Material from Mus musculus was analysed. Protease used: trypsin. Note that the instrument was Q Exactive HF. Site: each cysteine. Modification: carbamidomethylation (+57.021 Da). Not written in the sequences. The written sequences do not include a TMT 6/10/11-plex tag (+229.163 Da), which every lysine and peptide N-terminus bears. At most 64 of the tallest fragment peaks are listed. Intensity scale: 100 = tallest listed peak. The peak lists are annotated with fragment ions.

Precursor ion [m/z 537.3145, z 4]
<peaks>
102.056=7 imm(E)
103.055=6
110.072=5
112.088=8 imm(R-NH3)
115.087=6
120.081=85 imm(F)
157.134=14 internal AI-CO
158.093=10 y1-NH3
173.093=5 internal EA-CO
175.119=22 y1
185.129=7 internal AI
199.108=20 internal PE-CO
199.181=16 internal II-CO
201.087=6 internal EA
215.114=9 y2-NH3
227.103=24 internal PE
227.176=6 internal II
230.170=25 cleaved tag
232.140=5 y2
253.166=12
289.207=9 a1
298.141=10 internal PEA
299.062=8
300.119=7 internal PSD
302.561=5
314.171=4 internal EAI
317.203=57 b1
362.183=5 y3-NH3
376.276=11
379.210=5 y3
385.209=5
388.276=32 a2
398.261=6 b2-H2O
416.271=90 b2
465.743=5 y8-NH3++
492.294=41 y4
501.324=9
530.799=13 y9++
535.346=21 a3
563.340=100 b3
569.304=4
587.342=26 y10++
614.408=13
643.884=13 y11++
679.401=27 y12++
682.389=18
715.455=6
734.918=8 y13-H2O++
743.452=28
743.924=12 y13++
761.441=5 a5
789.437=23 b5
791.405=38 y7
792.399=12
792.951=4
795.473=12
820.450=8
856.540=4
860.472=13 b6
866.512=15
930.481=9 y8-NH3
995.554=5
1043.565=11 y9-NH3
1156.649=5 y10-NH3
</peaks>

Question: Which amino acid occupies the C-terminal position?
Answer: The residue is arginine (R).

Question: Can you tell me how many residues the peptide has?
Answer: 17 residues in total.

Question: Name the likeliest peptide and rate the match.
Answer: SVFPEAIIIRPSDIFGR (99%)

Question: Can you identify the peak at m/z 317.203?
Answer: The peak at m/z 317.203 belongs to b1, i.e. the first residue (S), charge 1+.

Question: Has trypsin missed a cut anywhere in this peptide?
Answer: No.

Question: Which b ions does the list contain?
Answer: b1, b2, b3, b5 and b6.

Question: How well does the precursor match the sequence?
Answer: Computed m/z 537.3110, giving +6.5 ppm error.